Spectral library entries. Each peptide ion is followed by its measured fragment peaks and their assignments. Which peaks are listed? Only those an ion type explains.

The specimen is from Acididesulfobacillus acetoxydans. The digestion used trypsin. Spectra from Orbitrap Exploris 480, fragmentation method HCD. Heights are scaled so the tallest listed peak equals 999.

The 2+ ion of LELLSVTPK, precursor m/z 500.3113
102.0558 -- 189 E immonium
129.1030 -- 843 y1-H2O
130.0872 -- 131 y1-NH3
147.1141 -- 266 y1
201.1239 -- 308 internal-LS
215.1401 -- 959 a2
243.1354 -- 983 b2
244.1667 -- 582 y2
345.2158 -- 233 y3
356.2208 -- 167 b3
531.3163 -- 519 y5
644.4019 -- 506 y6
757.4861 -- 999 y7
868.5176 -- 98 y8-H2O
886.5332 -- 340 y8
Certainty: 99%